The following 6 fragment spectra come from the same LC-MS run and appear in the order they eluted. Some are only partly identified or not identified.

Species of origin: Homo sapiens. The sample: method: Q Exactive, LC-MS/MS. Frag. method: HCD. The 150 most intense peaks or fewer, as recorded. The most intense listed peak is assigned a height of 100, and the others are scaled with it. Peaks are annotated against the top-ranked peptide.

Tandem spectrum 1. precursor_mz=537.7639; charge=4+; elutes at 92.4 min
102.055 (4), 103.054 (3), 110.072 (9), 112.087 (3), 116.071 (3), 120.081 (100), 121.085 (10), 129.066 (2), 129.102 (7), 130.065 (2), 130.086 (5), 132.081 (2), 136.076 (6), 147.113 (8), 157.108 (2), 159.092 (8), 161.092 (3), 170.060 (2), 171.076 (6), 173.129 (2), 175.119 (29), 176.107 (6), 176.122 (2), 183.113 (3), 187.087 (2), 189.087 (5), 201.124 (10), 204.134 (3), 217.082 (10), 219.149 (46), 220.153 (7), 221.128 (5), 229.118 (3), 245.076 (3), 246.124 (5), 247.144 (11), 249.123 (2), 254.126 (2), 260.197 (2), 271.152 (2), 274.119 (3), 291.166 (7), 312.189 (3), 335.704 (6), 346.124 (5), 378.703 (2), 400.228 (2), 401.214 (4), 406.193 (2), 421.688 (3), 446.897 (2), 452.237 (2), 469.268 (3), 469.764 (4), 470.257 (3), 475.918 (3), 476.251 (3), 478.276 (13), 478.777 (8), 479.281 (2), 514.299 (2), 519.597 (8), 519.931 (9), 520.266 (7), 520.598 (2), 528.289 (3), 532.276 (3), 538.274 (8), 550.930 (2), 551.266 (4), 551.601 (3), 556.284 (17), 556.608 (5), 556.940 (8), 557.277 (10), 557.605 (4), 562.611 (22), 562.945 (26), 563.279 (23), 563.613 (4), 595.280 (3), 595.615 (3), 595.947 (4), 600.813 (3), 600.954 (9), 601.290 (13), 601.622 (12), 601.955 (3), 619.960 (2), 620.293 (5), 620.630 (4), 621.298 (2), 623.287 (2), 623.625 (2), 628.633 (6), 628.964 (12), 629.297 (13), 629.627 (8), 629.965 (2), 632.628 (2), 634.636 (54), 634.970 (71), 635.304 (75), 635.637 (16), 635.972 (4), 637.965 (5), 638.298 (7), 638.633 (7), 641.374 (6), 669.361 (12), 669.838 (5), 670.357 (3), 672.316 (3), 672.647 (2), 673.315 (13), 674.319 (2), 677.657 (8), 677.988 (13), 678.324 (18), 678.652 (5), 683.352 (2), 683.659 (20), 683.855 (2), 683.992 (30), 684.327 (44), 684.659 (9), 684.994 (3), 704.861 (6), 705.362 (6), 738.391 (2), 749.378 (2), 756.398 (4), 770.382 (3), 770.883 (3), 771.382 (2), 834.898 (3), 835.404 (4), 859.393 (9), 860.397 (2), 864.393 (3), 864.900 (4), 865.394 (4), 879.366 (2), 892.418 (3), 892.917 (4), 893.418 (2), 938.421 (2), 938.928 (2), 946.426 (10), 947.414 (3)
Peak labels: immonium E at 102.06 | immonium H at 110.07 | immonium R-NH3 at 112.09 | immonium F at 120.08 | immonium F+i at 121.09 | y1-H2O at 157.11 | y1 at 175.12 | y1+i at 176.12 | a2 at 219.15 | a2+i at 220.15 | b2 at 247.14 | y5^2 at 335.70 | internal-TDE at 346.12 | y6^2 at 400.23 | y3 at 401.21 | y10^3 at 452.24 | y7-H2O^2 at 469.27 | y7-NH3^2 at 469.76 | y11^3 at 475.92 | y11^3+i at 476.25 | y7^2 at 478.28 | y7^2+i at 478.78 | y7^2+2i at 479.28 | y4 at 514.30 | y12^3 at 519.60 | y12^3+i at 519.93 | y12^3+2i at 520.27 | y12^3+3i at 520.60 | internal-DRER at 557.28 | y13^3 at 562.61 | y13^3+i at 562.95 | y13^3+2i at 563.28 | y13^3+3i at 563.61 | y9-NH3^2 at 600.81 | y14^3 at 600.95 | y14^3+i at 601.29 | y14^3+2i at 601.62 | y14^3+3i at 601.96 | y15^3 at 634.64 | y15^3+i at 634.97 | y15^3+2i at 635.30 | y15^3+3i at 635.64 | y16^3 at 683.66 | y16^3+i at 683.99 | y16^3+2i at 684.33 | y16^3+3i at 684.66 | y11-NH3^2 at 704.86 | y11-NH3^2+i at 705.36 | y12-NH3^2 at 770.38 | y12-NH3^2+i at 770.88 | y12-NH3^2+2i at 771.38 | y13-NH3^2 at 834.90 | y13-NH3^2+i at 835.40 | y14-NH3^2 at 892.42 | y14-NH3^2+i at 892.92 | y14-NH3^2+2i at 893.42
Candidate: VFTDEMAHFDRERIPER
P(correct): 99%
Also possible: nothing close

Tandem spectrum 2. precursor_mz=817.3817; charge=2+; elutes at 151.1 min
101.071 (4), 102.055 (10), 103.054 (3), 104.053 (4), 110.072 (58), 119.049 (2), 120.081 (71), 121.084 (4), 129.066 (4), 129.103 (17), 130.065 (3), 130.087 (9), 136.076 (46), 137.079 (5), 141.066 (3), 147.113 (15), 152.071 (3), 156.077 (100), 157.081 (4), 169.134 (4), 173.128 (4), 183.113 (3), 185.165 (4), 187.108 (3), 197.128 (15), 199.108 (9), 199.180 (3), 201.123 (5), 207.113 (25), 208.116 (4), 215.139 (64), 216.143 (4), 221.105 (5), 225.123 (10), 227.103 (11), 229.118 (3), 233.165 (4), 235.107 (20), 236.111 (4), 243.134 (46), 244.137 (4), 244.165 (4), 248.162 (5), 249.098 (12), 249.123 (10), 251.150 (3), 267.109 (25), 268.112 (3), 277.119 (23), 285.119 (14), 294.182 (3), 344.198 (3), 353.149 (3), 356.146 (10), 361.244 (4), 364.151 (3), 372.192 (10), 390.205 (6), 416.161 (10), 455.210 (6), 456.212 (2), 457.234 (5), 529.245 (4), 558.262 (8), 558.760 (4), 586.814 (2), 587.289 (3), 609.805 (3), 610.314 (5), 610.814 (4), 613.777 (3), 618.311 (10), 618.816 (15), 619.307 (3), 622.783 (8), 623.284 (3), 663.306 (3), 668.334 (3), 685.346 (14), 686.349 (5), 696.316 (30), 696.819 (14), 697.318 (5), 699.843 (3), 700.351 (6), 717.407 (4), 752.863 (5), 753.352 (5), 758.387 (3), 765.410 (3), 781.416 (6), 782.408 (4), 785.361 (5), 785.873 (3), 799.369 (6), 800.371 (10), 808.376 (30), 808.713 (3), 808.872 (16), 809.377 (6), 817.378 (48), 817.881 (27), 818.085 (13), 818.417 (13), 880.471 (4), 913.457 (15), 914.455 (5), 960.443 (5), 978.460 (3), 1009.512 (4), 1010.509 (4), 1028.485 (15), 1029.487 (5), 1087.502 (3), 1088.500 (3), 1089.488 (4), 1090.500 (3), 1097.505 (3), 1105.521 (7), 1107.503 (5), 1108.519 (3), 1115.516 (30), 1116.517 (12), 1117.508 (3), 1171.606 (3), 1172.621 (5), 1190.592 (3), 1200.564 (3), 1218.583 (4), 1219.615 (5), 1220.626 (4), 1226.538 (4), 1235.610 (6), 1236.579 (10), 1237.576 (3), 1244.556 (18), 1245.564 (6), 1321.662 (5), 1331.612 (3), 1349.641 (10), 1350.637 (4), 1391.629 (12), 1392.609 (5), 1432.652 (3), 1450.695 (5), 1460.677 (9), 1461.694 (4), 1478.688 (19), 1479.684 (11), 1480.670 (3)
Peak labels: a1 at 102.06 | immonium M at 104.05 | immonium H at 110.07 | immonium F at 120.08 | immonium F+i at 121.08 | y1 at 156.08 | y1+i at 157.08 | internal-DL-CO at 201.12 | a2 at 215.14 | a2+i at 216.14 | b2-H2O at 225.12 | internal-DL at 229.12 | b2 at 243.13 | b2+i at 244.14 | internal-FE-CO at 249.12 | y2-H2O at 267.11 | y2-H2O+i at 268.11 | internal-FE at 277.12 | y2 at 285.12 | internal-FES at 364.15 | b3-H2O at 372.19 | b3 at 390.21 | y3 at 416.16 | y7^2 at 457.23 | y4 at 529.25 | y9^2 at 558.26 | y9^2+i at 558.76 | b10^2 at 609.81 | y10-H2O^2 at 613.78 | y10^2 at 622.78 | y10^2+i at 623.28 | y5 at 685.35 | y5+i at 686.35 | y11^2 at 696.32 | y11^2+i at 696.82 | y11^2+2i at 697.32 | y12^2 at 752.86 | y6 at 800.37 | parent-H2O^2 at 808.38 | parent-H2O^2+i at 808.87 | parent-H2O^2+2i at 809.38 | parent^2 at 817.38 | parent^2+i at 817.88 | y7 at 913.46 | y7+i at 914.46 | y8 at 1028.49 | y8+i at 1029.49 | b9-H2O at 1087.50 | b9-H2O+i at 1088.50 | y9-H2O at 1097.51 | b9 at 1105.52 | y9 at 1115.52 | y9+i at 1116.52 | y10-H2O at 1226.54 | y10 at 1244.56 | y10+i at 1245.56 | b11 at 1349.64 | b11+i at 1350.64 | y11 at 1391.63 | a12 at 1450.70 | b12-H2O at 1460.68 | b12 at 1478.69 | b12+i at 1479.68
Candidate: ELFESDLDRIMEH
P(correct): 99%
Also possible: nothing close

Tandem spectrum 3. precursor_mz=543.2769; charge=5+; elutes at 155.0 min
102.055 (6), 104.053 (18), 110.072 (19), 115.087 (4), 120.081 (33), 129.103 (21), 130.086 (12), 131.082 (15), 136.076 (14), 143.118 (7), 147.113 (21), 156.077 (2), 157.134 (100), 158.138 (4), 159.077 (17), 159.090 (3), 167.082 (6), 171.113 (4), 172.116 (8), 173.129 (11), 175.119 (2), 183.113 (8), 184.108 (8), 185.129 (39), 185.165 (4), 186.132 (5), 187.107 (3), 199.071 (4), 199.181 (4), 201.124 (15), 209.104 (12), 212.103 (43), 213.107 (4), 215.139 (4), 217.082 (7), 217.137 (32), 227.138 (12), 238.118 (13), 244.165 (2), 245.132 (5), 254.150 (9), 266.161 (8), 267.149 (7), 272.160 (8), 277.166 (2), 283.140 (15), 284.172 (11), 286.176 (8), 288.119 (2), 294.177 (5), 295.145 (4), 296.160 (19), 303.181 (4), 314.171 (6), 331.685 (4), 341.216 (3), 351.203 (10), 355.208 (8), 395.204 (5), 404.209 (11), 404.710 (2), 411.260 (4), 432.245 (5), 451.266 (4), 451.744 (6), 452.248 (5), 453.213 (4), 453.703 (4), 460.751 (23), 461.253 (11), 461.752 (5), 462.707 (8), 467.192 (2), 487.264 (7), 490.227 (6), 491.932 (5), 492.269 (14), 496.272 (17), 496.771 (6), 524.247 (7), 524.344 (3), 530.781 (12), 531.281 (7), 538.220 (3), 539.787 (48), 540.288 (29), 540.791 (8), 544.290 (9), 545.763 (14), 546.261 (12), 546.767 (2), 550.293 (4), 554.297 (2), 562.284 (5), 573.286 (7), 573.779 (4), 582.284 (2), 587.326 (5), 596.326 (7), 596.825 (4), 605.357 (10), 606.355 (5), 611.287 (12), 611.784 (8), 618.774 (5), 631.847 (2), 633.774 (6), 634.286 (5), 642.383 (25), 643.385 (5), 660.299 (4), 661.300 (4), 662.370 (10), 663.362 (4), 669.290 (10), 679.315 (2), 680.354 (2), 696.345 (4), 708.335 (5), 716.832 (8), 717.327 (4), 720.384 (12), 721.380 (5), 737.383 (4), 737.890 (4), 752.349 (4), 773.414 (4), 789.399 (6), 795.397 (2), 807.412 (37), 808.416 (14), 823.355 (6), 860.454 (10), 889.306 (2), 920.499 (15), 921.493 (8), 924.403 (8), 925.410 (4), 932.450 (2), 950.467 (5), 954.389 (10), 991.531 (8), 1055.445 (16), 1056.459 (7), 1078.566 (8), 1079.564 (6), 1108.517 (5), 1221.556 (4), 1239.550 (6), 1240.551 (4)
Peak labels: immonium M at 104.05 | immonium H at 110.07 | y1-H2O at 129.10 | y1-NH3 at 130.09 | internal-SA-CO at 131.08 | internal-AV-CO at 143.12 | y1 at 147.11 | a2 at 157.13 | a2+i at 158.14 | internal-SA at 159.08 | internal-AV at 171.11 | internal-LS-CO at 173.13 | internal-LS-H2O at 183.11 | internal-PN-CO at 184.11 | b2 at 185.13 | b2+i at 186.13 | internal-TN[+0.9840]-H2O at 199.07 | internal-LS at 201.12 | internal-AH at 209.10 | internal-PN at 212.10 | internal-PN+i at 213.11 | internal-LT at 215.14 | internal-TN[+0.9840] at 217.08 | internal-ALS-H2O at 254.15 | y2-H2O at 266.16 | y2-NH3 at 267.15 | internal-ALS at 272.16 | internal-PNA at 283.14 | y2 at 284.17 | b3 at 286.18 | internal-TN[+0.9840]A at 288.12 | y5^2 at 303.18 | y3 at 355.21 | y7-H2O^2 at 395.20 | y7^2 at 404.21 | y7^2+i at 404.71 | y8-H2O^2 at 451.74 | y8-H2O^2+i at 452.25 | internal-SDLH at 453.21 | y8^2 at 460.75 | y8^2+i at 461.25 | y8^2+2i at 461.75 | internal-HVDD at 467.19 | y9-H2O^2 at 487.26 | y14^3 at 491.93 | y4 at 492.27 | y9^2 at 496.27 | y9^2+i at 496.77 | y10-H2O^2 at 530.78 | y10-H2O^2+i at 531.28 | y10^2 at 539.79 | y10^2+i at 540.29 | y10^2+2i at 540.79 | b11-H2O^2 at 545.76 | b11-H2O^2+i at 546.26 | b11-H2O^2+2i at 546.77 | internal-PNALSA at 554.30 | y11-H2O^2 at 587.33 | y11^2 at 596.33 | y11^2+i at 596.83 | y5 at 605.36 | y5+i at 606.36 | b12-H2O^2 at 611.29 | b12-H2O^2+i at 611.78 | y12^2 at 631.85 | b13-NH3^2 at 660.30 | y13-NH3^2 at 680.35 | b14-H2O^2 at 716.83 | y6 at 720.38 | b15-H2O^2 at 752.35 | y7-H2O at 789.40 | y7 at 807.41 | y7+i at 808.42 | y8 at 920.50 | y9 at 991.53 | y10 at 1078.57 | y10+i at 1079.56 | b12-H2O at 1221.56
Candidate: ALTN[+0.9840]AVAHVDDMPNALSALSDLHAHK
P(correct): 65%
Also possible: ALTNAVAHVDDMPN[+0.9840]ALSALSDLHAHK (30%)
Same sequence; the site is what is uncertain.

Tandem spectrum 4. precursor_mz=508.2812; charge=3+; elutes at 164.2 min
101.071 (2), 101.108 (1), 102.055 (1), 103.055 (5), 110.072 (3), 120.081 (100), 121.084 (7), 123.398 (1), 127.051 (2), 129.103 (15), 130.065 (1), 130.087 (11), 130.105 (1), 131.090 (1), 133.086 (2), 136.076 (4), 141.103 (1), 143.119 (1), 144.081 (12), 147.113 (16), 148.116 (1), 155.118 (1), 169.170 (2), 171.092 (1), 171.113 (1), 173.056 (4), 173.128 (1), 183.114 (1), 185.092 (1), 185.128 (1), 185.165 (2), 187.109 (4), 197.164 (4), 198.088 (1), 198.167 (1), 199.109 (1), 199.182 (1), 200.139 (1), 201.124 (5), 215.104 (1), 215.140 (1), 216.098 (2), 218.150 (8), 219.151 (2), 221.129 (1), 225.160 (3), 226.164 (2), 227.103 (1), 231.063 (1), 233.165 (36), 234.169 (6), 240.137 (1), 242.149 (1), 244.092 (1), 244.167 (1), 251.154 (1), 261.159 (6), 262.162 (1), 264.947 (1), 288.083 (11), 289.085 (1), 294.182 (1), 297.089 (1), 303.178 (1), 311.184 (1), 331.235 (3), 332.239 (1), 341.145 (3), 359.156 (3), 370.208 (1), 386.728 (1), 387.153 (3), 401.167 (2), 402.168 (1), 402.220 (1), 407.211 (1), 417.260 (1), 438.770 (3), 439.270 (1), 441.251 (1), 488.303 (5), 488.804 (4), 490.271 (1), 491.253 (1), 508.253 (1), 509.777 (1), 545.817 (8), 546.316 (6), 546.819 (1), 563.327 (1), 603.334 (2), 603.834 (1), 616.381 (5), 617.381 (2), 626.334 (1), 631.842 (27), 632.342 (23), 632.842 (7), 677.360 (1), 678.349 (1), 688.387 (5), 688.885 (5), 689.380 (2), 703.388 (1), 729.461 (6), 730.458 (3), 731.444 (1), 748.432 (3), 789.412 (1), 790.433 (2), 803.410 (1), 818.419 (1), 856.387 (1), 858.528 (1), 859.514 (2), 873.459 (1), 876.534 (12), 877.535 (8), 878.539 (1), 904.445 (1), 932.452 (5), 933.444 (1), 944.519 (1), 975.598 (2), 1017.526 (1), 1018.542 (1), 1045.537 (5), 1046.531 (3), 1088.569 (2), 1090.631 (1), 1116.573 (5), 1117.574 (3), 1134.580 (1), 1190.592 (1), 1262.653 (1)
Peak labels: immonium K at 101.11 | immonium E at 102.06 | immonium F at 120.08 | immonium F+i at 121.08 | y1-H2O at 129.10 | y1-NH3 at 130.09 | y1-H2O+i at 130.11 | y1-NH3+i at 131.09 | internal-LG-CO at 143.12 | y1 at 147.11 | y1+i at 148.12 | internal-LG at 171.11 | internal-GD at 173.06 | internal-LA at 185.13 | internal-DV-CO at 187.11 | y2-H2O at 200.14 | y2-NH3 at 201.12 | internal-DV at 215.10 | y2 at 218.15 | y2+i at 219.15 | internal-DD at 231.06 | a2 at 233.17 | a2+i at 234.17 | b2 at 261.16 | b2+i at 262.16 | internal-GDD at 288.08 | internal-GDD+i at 289.09 | y3 at 331.24 | y3+i at 332.24 | internal-GDDV at 387.15 | internal-LGDD at 401.17 | internal-LGDD+i at 402.17 | internal-FLR at 417.26 | y7^2 at 438.77 | y7^2+i at 439.27 | y8^2 at 488.30 | y8^2+i at 488.80 | y9^2 at 545.82 | y9^2+i at 546.32 | y9^2+2i at 546.82 | y10^2 at 603.33 | y10^2+i at 603.83 | y5 at 616.38 | y5+i at 617.38 | y11^2 at 631.84 | y11^2+i at 632.34 | y11^2+2i at 632.84 | y12^2 at 688.39 | y12^2+i at 688.89 | y6 at 729.46 | y6+i at 730.46 | y7-H2O at 858.53 | y7-NH3 at 859.51 | y7 at 876.53 | y7+i at 877.54 | y7+2i at 878.54 | y8 at 975.60 | b9-H2O at 1045.54 | y9 at 1090.63
Candidate: FLGDDVFLRELAK
P(correct): 99%
Also possible: nothing close

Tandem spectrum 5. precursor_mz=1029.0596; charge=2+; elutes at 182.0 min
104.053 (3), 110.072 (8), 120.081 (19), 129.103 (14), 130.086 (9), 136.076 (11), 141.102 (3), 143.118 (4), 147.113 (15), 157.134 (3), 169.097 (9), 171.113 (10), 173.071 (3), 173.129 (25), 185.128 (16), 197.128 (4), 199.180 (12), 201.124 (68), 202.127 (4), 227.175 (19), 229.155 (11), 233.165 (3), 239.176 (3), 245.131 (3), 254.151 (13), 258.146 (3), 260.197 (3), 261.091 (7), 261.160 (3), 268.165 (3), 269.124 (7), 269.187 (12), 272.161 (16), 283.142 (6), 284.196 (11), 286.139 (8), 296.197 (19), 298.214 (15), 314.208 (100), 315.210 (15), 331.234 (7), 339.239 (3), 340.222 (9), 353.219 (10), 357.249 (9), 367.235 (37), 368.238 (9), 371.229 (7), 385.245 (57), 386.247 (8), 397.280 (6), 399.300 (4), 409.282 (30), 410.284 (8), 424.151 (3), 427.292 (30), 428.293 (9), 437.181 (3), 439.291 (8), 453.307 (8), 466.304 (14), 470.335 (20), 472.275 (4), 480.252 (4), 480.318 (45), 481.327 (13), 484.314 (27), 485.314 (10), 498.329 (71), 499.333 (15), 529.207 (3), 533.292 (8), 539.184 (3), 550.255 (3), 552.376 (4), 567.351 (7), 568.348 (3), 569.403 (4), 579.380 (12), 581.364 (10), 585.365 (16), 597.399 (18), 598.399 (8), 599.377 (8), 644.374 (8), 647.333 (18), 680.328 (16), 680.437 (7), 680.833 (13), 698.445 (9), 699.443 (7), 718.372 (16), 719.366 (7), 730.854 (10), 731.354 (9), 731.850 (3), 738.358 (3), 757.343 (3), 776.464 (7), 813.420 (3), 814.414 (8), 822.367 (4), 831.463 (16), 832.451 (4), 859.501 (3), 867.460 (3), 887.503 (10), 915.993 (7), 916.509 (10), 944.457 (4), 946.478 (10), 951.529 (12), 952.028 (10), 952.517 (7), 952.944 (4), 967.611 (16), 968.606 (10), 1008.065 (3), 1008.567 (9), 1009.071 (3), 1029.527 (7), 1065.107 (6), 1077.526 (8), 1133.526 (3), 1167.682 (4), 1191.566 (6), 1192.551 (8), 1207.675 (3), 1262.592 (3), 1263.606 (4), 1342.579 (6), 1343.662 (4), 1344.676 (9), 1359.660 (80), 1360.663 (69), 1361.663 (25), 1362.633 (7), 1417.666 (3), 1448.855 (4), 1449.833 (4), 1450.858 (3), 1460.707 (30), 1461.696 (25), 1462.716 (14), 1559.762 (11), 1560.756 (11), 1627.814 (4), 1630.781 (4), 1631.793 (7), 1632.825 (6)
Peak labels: immonium M at 104.05 | y1-H2O at 129.10 | y1-NH3 at 130.09 | internal-PA-CO at 141.10 | internal-AV-CO at 143.12 | y1 at 147.11 | internal-LA-CO at 157.13 | internal-PA at 169.10 | internal-AV at 171.11 | a2 at 173.13 | internal-LA at 185.13 | internal-LI-CO at 199.18 | b2 at 201.12 | b2+i at 202.13 | internal-LI at 227.18 | internal-AVT-H2O at 254.15 | y2 at 260.20 | internal-AVT at 272.16 | internal-PAN at 283.14 | internal-LAV at 284.20 | b3-H2O at 296.20 | internal-ILA at 298.21 | b3 at 314.21 | b3+i at 315.21 | y3 at 331.23 | internal-LAVT at 385.25 | internal-LAVT+i at 386.25 | internal-ILAV at 397.28 | a4 at 399.30 | b4-H2O at 409.28 | b4-H2O+i at 410.28 | b4 at 427.29 | b4+i at 428.29 | a5 at 470.34 | b5-H2O at 480.32 | b5 at 498.33 | b5+i at 499.33 | internal-PANMD at 529.21 | y5 at 533.29 | a6 at 569.40 | b6-H2O at 579.38 | b6 at 597.40 | b6+i at 598.40 | y6 at 647.33 | y13^2 at 680.33 | b7-H2O at 680.44 | y13^2+i at 680.83 | b7 at 698.45 | b7+i at 699.44 | y7 at 718.37 | y14^2 at 730.85 | y14^2+i at 731.35 | y14^2+2i at 731.85 | y8 at 831.46 | y9 at 946.48 | y10 at 1077.53 | y11 at 1191.57 | y12 at 1262.59 | y12+i at 1263.61 | y13 at 1359.66 | y13+i at 1360.66 | y13+2i at 1361.66 | y14 at 1460.71 | y15 at 1559.76 | y15+i at 1560.76
Candidate: SLILAVTPANMDLANSDALK
P(correct): 90%
Also possible: nothing close

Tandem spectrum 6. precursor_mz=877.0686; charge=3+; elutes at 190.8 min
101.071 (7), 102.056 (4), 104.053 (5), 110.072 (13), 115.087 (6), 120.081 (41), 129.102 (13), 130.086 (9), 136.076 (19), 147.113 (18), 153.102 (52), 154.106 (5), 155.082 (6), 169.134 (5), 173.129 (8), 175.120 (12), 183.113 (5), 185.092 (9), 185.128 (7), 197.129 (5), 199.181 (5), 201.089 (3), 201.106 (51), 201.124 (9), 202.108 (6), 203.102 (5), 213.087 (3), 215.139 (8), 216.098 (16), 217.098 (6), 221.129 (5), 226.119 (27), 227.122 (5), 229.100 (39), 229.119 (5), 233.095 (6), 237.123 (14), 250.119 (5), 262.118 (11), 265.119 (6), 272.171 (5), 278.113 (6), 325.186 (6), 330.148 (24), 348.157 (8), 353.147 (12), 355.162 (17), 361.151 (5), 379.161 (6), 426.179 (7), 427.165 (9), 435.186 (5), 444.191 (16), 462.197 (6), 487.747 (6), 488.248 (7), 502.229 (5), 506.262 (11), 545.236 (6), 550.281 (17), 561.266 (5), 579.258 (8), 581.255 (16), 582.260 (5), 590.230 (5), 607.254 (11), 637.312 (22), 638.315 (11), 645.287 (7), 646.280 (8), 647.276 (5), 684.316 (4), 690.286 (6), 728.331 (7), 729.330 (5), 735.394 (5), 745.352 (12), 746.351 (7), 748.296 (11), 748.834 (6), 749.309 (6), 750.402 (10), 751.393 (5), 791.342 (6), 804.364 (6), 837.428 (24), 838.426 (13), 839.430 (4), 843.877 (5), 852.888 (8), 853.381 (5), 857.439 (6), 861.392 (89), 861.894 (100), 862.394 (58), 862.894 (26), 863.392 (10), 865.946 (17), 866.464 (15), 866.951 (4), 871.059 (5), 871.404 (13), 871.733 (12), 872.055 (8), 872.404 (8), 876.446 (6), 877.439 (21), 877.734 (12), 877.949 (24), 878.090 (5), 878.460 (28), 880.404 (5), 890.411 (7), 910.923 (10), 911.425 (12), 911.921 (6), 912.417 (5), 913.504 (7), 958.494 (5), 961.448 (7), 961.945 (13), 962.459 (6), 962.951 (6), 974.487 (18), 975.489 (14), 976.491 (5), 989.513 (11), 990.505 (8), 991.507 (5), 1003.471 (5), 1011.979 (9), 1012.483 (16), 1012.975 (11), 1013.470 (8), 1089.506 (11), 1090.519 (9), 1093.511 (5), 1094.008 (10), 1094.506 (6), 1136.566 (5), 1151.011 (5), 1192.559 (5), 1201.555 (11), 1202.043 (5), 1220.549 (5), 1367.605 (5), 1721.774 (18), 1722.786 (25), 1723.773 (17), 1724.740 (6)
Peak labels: immonium Q at 101.07 | immonium E at 102.06 | immonium M at 104.05 | immonium H at 110.07 | immonium F at 120.08 | immonium Y at 136.08 | internal-VP-CO at 169.13 | internal-TV-CO at 173.13 | y1 at 175.12 | internal-TV-H2O at 183.11 | internal-SP at 185.09 | internal-VP at 197.13 | a2 at 201.11 | internal-TV at 201.12 | a2+i at 202.11 | internal-TT at 203.10 | internal-TN at 216.10 | internal-PQ at 226.12 | internal-PQ+i at 227.12 | b2 at 229.10 | internal-MT at 233.10 | internal-YT-CO at 237.12 | internal-NY-CO at 250.12 | internal-YT at 265.12 | internal-NY at 278.11 | internal-VPQ at 325.19 | b3 at 330.15 | internal-PQE at 355.16 | internal-TNY-H2O at 361.15 | internal-TNY at 379.16 | b4-H2O at 426.18 | b4-NH3 at 427.17 | b4 at 444.19 | y8^2 at 487.75 | y8^2+i at 488.25 | internal-PQEF at 502.23 | y4 at 550.28 | a5 at 579.26 | b5-NH3 at 590.23 | b5 at 607.25 | y5 at 637.31 | y5+i at 638.32 | y11^2 at 684.32 | b6-H2O at 690.29 | internal-PQEFMD at 748.30 | y12^2 at 748.83 | y6 at 750.40 | b7-H2O at 791.34 | y7 at 837.43 | y7+i at 838.43 | y7+2i at 839.43 | y14^2 at 861.39 | y14^2+i at 861.89 | y14^2+2i at 862.39 | y14^2+3i at 862.89 | parent-H2O^3 at 871.06 | b8-H2O at 890.41 | y15^2 at 910.92 | y15^2+i at 911.43 | y15^2+2i at 911.92 | y15^2+3i at 912.42 | y16^2 at 961.45 | y16^2+i at 961.95 | y8 at 974.49 | y8+i at 975.49 | y8+2i at 976.49 | y17^2 at 1011.98 | y17^2+i at 1012.48 | y9 at 1089.51 | y9+i at 1090.52 | y18^2 at 1093.51 | y18^2+i at 1094.01 | y18^2+2i at 1094.51 | y10 at 1220.55 | y14 at 1721.77 | y14+i at 1722.79
Candidate: PMTNYTTVPQEFMDHSISPFMR
P(correct): 99%
Also possible: nothing close